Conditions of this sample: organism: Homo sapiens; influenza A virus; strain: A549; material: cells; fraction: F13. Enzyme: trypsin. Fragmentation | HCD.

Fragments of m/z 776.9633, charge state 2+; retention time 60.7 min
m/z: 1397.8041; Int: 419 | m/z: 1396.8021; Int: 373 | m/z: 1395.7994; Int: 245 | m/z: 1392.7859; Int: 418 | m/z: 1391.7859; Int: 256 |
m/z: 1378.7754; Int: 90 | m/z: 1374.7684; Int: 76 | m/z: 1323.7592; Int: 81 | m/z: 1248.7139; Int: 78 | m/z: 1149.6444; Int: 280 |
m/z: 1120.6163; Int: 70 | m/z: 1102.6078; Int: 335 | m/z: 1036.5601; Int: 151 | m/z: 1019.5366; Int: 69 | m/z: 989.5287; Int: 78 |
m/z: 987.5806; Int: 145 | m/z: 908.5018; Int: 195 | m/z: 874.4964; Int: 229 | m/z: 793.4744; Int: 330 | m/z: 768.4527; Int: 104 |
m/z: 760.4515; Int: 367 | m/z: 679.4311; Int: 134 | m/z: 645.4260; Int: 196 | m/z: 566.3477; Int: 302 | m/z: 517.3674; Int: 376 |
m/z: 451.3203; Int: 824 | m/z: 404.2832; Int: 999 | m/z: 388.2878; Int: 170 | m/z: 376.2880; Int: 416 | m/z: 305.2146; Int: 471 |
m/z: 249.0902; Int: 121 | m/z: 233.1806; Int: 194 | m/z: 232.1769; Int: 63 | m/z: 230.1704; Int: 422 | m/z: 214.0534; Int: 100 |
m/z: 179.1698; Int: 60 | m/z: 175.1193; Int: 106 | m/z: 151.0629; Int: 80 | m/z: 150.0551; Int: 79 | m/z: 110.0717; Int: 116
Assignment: [TMTpro]-VLQDNLDK[TMTpro] (99%)
Modifications: a TMTpro tag on the N-terminus and a TMTpro tag on K8 | Formula: C56[13C]14H119N13[15N]4O21 | Theoretical neutral mass: 1551.9118 Da | Error: +0.2 ppm | Share of listed intensity explained: 62% | Observed mass: 1551.912 Da
Peaks accounted for: y1 = 451.3203; y2 = 566.3477; y3 = 679.4311; y4 = 793.4744; y5 = 908.5018; y6 = 1036.5601; y7 = 1149.6444; b1 = 404.2832; b2 = 517.3674; b3 = 645.4260; b4 = 760.4515; b5 = 874.4964; b6 = 987.5806; b7 = 1102.6078; y6-NH3 = 1019.5366; a1 = 376.2880; p-NH3++ = 768.4527; intact tag = 305.2146